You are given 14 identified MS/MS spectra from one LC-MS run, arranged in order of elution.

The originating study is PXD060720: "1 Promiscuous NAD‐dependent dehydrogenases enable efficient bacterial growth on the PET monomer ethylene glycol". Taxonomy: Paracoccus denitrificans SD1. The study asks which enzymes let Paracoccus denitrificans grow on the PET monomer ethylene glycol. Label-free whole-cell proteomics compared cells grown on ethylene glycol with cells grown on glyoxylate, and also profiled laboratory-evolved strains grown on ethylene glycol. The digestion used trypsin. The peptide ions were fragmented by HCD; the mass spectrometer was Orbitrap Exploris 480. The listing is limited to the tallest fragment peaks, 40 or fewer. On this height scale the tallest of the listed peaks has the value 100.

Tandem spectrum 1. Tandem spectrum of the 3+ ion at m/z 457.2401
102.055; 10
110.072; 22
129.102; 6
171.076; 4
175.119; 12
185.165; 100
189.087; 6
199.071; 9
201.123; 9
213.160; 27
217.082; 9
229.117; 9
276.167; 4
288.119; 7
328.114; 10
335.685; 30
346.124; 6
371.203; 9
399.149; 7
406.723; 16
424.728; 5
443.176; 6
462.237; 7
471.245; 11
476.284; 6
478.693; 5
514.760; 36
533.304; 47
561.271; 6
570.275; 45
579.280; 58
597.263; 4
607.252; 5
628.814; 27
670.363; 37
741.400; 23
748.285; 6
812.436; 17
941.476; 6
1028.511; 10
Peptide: IVESEAAHGTVTR, probability 99%
Mods: none
Chemical formula: C57H96N18O21
Species: Paracoccus denitrificans
Observed mass: 1368.698 Da
Stretches of unproven order: T10-V11
Annotation:
175.12  y1
276.17  y2
476.28  y4
533.30  y5
670.36  y6
335.69  y6 2+
741.40  y7
371.20  y7 2+
812.44  y8
406.72  y8 2+
941.48  y9
471.25  y9 2+
1028.51  y10
514.76  y10 2+
579.28  y11 2+
628.81  y12 2+
213.16  b2
462.24  y9-H2O 2+
570.28  y11-H2O 2+
185.17  a2
189.09  ES-CO internal
199.07  ES-H2O internal
201.12  TV internal
217.08  ES internal
229.12  VE internal
288.12  SEA internal
328.11  ESE-H2O internal
346.12  ESE internal
102.06  imm. E
110.07  imm. H

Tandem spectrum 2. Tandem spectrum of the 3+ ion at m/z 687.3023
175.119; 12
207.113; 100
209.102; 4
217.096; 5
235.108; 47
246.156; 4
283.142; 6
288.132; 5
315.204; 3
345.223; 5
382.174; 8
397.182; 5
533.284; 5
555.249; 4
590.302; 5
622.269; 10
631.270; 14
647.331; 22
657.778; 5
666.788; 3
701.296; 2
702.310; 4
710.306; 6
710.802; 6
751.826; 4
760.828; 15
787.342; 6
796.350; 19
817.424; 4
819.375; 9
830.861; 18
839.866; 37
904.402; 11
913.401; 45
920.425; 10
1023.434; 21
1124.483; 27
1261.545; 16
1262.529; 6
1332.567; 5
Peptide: AYFSATSAHTCTGDGGGMVAR, probability 90%
Observed mass: 2058.885 Da
Annotation:
175.12  y1
246.16  y2
345.22  y3
533.28  y5
590.30  y6
647.33  y7
819.38  y9
920.43  y10
1023.43  y11
1124.48  y12
1261.55  y13
631.27  y13 2+
1332.57  y14
666.79  y14 2+
710.31  y15 2+
760.83  y16 2+
796.35  y17 2+
839.87  y18 2+
913.40  y19 2+
235.11  b2
382.17  b3
622.27  y13-H2O 2+
657.78  y14-H2O 2+
701.30  y15-H2O 2+
751.83  y16-H2O 2+
787.34  y17-H2O 2+
830.86  y18-H2O 2+
904.40  y19-H2O 2+
217.10  b2-H2O
207.11  a2
209.10  AH internal
397.18  TSAH internal
710.80  y15 2+ isotope

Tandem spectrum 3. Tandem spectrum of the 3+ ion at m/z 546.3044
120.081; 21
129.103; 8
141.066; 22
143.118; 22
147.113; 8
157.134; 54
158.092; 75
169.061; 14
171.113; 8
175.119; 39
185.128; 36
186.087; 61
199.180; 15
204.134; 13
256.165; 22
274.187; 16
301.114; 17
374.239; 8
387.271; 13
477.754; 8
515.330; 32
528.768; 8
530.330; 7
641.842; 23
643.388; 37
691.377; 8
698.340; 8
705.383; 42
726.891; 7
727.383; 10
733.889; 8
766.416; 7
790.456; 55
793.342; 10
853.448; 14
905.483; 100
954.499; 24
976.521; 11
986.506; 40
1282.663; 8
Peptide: AIAVGGTITGEHGVGIGK, probability 99%
Mods: none
Chemical formula: C71H121N21O23
Species: Paracoccus denitrificans
Observed mass: 1635.891 Da
Stretches of unproven order: A1-I2, G5-I8, G10-H12, G13-V14, G15-I16
Annotation:
147.11  y1
204.13  y2
374.24  y4
530.33  y6
853.45  y9
954.50  y10
477.75  y10 2+
1282.66  y14
641.84  y14 2+
691.38  y15 2+
726.89  y16 2+
185.13  b2
256.17  b3
129.10  y1-H2O
157.13  a2
Apparently also in the isolation window: NADFQQLVR, charge 2, m/z 545.78; its peaks: y1 175.12, b2 186.09, y2 274.19, b3 301.11, y3 387.27, y4 515.33, y5 643.39, y6 790.46, y7 905.48, y8 976.52

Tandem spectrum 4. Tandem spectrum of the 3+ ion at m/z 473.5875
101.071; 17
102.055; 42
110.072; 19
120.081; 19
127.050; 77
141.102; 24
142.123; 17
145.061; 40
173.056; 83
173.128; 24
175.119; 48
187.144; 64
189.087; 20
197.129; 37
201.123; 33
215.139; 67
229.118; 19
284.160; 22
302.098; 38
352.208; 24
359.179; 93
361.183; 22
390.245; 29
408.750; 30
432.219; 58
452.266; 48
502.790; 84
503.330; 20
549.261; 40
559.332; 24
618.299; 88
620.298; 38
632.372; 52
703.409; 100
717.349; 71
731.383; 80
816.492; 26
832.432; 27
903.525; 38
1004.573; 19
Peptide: GDELTSLAEISKR, probability 99%
Mods: none
Chemical formula: C59H103N17O23
Species: Paracoccus denitrificans
Observed mass: 1417.741 Da
Stretches of unproven order: G1-D2, S11-K12
Annotation:
175.12  y1
390.25  y3
503.33  y4
632.37  y5
703.41  y6
352.21  y6 2+
816.49  y7
408.75  y7 2+
903.53  y8
452.27  y8 2+
1004.57  y9
502.79  y9 2+
559.33  y10 2+
173.06  b2
302.10  b3
145.06  a2
173.13  SL-CO internal
187.14  LT-CO internal
189.09  TS internal
197.13  LT-H2O internal
201.12  SL internal
215.14  LT internal
102.06  imm. E

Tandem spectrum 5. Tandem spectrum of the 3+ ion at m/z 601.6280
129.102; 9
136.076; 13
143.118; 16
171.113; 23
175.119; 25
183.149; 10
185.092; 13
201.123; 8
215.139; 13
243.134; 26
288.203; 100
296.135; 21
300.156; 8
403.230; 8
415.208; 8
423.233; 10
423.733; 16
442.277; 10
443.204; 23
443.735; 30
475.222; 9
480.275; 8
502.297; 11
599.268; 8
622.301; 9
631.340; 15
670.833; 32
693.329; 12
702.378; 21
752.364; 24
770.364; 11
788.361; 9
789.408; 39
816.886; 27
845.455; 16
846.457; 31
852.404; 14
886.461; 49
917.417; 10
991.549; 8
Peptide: ASHFPFTEPSAEVDIR, probability 99%
Mods: none
Chemical formula: C81H119N21O26
Species: Paracoccus denitrificans
Observed mass: 1801.862 Da
Stretches of unproven order: A1-H3, P5-E8
Annotation:
175.12  y1
288.20  y2
403.23  y3
502.30  y4
631.34  y5
702.38  y6
789.41  y7
886.46  y8
443.74  y8 2+
296.14  b3
443.20  b4
917.42  b8
770.36  b7-H2O
415.21  a4
185.09  PS internal
300.16  AEV internal
475.22  PFTE internal
599.27  PSAEVD internal

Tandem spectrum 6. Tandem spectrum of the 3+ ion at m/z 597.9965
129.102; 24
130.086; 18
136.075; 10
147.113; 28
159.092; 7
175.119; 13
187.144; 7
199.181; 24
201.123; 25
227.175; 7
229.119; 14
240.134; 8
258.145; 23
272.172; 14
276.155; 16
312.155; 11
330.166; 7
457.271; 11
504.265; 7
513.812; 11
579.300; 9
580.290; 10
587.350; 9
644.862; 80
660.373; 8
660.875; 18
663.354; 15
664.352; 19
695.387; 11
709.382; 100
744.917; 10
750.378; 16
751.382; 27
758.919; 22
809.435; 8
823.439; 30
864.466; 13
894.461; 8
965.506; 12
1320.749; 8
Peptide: RRPYQVILFDEVEK, probability 99%
Mods: none
Chemical formula: C82H130N22O23
Species: Paracoccus denitrificans
Observed mass: 1790.968 Da
Stretches of unproven order: R1-I7
Annotation:
147.11  y1
276.16  y2
504.27  y4
457.27  b7 2+
513.81  b8 2+
587.35  b9 2+
644.86  b10 2+
709.38  b11 2+
758.92  b12 2+
823.44  b13 2+
129.10  y1-H2O
130.09  y1-NH3
258.15  y2-H2O
809.44  y13-H2O 2+
199.18  IL-CO internal
201.12  EV-CO internal
227.18  IL internal
229.12  EV internal
136.08  imm. Y

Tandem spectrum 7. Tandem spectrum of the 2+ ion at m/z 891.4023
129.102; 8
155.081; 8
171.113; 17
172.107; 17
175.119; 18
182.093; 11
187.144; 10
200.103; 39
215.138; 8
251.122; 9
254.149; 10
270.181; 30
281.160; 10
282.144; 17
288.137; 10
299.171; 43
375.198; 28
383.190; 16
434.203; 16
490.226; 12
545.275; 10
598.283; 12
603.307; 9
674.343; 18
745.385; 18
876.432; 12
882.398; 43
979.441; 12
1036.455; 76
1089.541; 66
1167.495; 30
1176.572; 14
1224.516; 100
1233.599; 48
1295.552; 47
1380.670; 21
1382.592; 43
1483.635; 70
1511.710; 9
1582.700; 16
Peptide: QAVTSAGMGCMAALDAER, probability 90%
Species: Paracoccus denitrificans
Observed mass: 1780.790 Da
Annotation:
175.12  y1
375.20  y3
490.23  y4
603.31  y5
674.34  y6
745.39  y7
876.43  y8
979.44  y9
1036.46  y10
1167.50  y11
1224.52  y12
1295.55  y13
1382.59  y14
1483.64  y15
1582.70  y16
200.10  b2
299.17  b3
182.09  b2-H2O
281.16  b3-H2O
282.14  b3-NH3
383.19  b4-NH3
598.28  b7-NH3
172.11  a2
882.40  prec-H2O 2+
171.11  AV internal

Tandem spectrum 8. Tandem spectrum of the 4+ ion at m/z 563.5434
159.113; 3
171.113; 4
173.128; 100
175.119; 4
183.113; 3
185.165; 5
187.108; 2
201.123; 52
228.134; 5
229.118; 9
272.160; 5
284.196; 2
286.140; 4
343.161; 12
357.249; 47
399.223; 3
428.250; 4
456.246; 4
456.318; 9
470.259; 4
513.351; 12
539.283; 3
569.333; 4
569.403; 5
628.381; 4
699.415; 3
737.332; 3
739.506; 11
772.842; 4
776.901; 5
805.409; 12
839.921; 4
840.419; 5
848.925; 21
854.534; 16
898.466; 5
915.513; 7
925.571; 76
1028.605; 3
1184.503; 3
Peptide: GGIDIVSGGTDNHLCLADLRPK, probability 90%
Species: Paracoccus denitrificans
Observed mass: 2250.144 Da
Annotation:
513.35  y4
628.38  y5
699.42  y6
915.51  y8
776.90  y14 2+
805.41  y15 2+
848.93  y16 2+
898.47  y17 2+
228.13  b3
343.16  b4
456.25  b5
839.92  y16-H2O 2+
840.42  y16-NH3 2+
428.25  a5
286.14  GID internal
399.22  GIDI internal
Apparently also in the isolation window: TVADGLLVPLK, charge 2, m/z 563.35; its peaks: b2 201.12, b3 272.16, y3 357.25, y4 456.32, y5 569.40, y7 739.51, y8 854.53, y9 925.57

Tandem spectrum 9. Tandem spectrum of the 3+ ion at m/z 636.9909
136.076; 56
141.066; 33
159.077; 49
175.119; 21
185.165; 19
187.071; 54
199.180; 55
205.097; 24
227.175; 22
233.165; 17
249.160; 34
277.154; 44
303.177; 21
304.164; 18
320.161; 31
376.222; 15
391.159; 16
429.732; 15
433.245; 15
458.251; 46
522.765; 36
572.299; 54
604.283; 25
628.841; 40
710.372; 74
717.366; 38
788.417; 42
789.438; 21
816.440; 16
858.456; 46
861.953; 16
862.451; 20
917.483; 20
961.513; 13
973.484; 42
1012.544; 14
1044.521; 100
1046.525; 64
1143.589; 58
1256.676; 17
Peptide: GEFGVYLVADGTNKPWR, probability 99%
Mods: none
Chemical formula: C88H129N23O25
Species: Paracoccus denitrificans
Observed mass: 1907.951 Da
Stretches of unproven order: G1-E2, G11-K14, P15-W16
Annotation:
175.12  y1
458.25  y3
858.46  y7
429.73  y7 2+
973.48  y8
1044.52  y9
522.77  y9 2+
1143.59  y10
572.30  y10 2+
1256.68  y11
628.84  y11 2+
710.37  y12 2+
788.42  y14 2+
861.95  y15 2+
187.07  b2
391.16  b4
159.08  a2
205.10  FG internal
249.16  YL-CO internal
277.15  YL internal
304.16  FGV internal
320.16  GVY internal
376.22  VYL internal
433.25  GVYL internal
136.08  imm. Y
862.45  y15 2+ isotope

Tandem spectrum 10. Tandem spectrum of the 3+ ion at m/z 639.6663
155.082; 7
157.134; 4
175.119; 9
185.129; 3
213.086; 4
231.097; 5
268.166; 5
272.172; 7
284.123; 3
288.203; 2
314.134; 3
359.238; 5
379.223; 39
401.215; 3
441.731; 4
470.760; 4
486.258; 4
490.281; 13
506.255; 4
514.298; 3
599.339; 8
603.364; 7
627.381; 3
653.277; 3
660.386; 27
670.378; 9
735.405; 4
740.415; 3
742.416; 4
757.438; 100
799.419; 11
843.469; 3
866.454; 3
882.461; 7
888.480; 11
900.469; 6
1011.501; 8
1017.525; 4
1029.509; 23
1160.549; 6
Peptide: KELDIAETEMPGLMALR, probability 99%
Mods: none
Chemical formula: C82H141N21O27S2
Species: Paracoccus denitrificans
Observed mass: 1915.977 Da
Stretches of unproven order: K1-D4
Annotation:
175.12  y1
288.20  y2
359.24  y3
490.28  y4
603.36  y5
660.39  y6
757.44  y7
379.22  y7 2+
888.48  y8
1017.53  y9
486.26  b4
599.34  b5
670.38  b6
799.42  b7
900.47  b8
1029.51  b9
1160.55  b10
740.42  y7-NH3
882.46  b8-H2O
441.73  b8-H2O 2+
1011.50  b9-H2O
506.26  b9-H2O 2+
155.08  PG internal
157.13  IA-CO internal
185.13  IA internal
213.09  ET-H2O internal
231.10  ET internal
268.17  PGL internal

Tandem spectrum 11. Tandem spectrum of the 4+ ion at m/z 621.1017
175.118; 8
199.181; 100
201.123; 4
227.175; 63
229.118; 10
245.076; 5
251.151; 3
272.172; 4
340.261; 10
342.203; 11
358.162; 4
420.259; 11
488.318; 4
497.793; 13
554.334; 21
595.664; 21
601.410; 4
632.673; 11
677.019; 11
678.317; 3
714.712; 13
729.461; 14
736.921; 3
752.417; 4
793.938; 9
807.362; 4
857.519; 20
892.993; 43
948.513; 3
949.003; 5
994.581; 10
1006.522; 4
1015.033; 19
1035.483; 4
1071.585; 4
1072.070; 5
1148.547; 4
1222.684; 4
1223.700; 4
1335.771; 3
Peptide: ILLLDEPTNHLDIHQQLSILR, probability 99%
Mods: none
Chemical formula: C111H185N31O33
Species: Paracoccus denitrificans
Observed mass: 2480.378 Da
Stretches of unproven order: D5-E6, P7-T8, S18-L20
Annotation:
175.12  y1
488.32  y4
601.41  y5
729.46  y6
857.52  y7
994.58  y8
497.79  y8 2+
554.33  y9 2+
1222.68  y10
1335.77  y11
736.92  y12 2+
793.94  y13 2+
892.99  y15 2+
595.66  y15 3+
1015.03  y17 2+
677.02  y17 3+
714.71  y18 3+
752.42  y19 3+
227.18  b2
340.26  b3
420.26  y7-H2O 2+
948.51  y16-H2O 2+
949.00  y16-NH3 2+
1006.52  y17-NH3 2+
199.18  a2
201.12  LS internal
229.12  LD internal
245.08  DE internal
251.15  HL internal
342.20  LLD internal
358.16  LDE internal
678.32  PTNHLD internal

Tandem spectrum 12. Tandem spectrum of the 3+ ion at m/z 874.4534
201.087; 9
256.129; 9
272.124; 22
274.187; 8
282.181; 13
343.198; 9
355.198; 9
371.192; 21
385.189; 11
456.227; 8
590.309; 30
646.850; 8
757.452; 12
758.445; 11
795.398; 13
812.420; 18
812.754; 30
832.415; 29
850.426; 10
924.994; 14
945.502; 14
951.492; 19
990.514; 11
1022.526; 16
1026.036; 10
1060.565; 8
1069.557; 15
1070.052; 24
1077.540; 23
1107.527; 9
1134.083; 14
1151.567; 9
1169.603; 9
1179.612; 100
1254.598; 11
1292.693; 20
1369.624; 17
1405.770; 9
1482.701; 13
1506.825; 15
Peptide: VSPALCAMENVTLLPHLGTAAEEVR, probability 90%
Species: Paracoccus denitrificans
Observed mass: 2620.338 Da
Annotation:
274.19  y2
832.42  y8
945.50  y9
1179.61  y11
590.31  y11 2+
1292.69  y12
646.85  y12 2+
1405.77  y13
1506.83  y14
924.99  y17 2+
990.51  y18 2+
1026.04  y19 2+
1077.54  y20 2+
1134.08  y21 2+
1169.60  y22 2+
812.42  y23 3+
355.20  b4
201.09  AE internal
256.13  SPA internal
272.12  AAE internal
282.18  PAL internal
343.20  LGTA internal
385.19  PALC internal
456.23  PALCA internal
812.75  y23 3+ isotope
Apparently also in the isolation window: APVLDFEQAMMTGLAR, charge 2, m/z 875.44; its peaks: y8 850.43, y10 1107.53, y11 1254.60, y12 1369.62, y13 1482.70

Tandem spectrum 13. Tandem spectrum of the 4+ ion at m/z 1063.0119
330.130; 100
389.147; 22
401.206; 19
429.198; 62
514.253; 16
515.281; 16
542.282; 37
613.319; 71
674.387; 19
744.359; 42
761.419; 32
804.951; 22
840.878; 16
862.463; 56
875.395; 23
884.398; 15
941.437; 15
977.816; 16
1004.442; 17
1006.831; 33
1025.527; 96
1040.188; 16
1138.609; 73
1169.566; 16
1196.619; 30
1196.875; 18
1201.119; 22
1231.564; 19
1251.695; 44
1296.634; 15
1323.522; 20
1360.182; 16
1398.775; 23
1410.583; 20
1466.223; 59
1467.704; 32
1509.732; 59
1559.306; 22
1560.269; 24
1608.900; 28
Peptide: DVDVLAMMEQVSPDCPPRPMNAEDPLFILYTSGSTGKPK, probability 90%
Species: Paracoccus denitrificans
Observed mass: 4248.018 Da
Annotation:
674.39  y7
761.42  y8
862.46  y9
1025.53  y10
1138.61  y11
1251.70  y12
1398.78  y13
1608.90  y15
804.95  y15 2+
1360.18  y25 2+
1466.22  y27 2+
977.82  y27 3+
1509.73  y28 2+
1006.83  y28 3+
330.13  b3
429.20  b4
542.28  b5
613.32  b6
744.36  b7
875.40  b8
1004.44  b9
1231.56  b11
401.21  a4
389.15  MEQ internal

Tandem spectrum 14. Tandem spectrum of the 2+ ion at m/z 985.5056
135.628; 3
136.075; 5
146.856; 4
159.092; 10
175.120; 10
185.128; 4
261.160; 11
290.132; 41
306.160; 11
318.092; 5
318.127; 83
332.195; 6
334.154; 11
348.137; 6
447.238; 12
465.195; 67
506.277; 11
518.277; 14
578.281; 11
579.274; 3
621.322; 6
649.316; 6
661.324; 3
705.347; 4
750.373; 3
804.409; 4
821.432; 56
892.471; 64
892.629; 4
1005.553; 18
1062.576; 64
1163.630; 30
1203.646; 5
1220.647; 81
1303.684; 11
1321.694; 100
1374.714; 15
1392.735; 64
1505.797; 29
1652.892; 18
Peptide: MWFLATGTGIAPFASLMR, probability 99%
Mods: none
Chemical formula: C92H140N22O22S2
Species: Paracoccus denitrificans
Observed mass: 1968.997 Da
Stretches of unproven order: M1-W2, P12-A14, S15-L16
Annotation:
175.12  y1
306.16  y2
506.28  y4
821.43  y7
892.47  y8
1005.55  y9
1062.58  y10
1163.63  y11
1220.65  y12
1321.69  y13
1392.74  y14
1505.80  y15
1652.89  y16
318.13  b2
465.20  b3
578.28  b4
649.32  b5
750.37  b6
804.41  y7-NH3
1303.68  y13-H2O
1374.71  y14-H2O
290.13  a2
621.32  a5
185.13  LA internal
261.16  FL internal
332.20  FLA internal
334.15  WF internal
447.24  WFL internal
518.28  WFLA internal
159.09  imm. W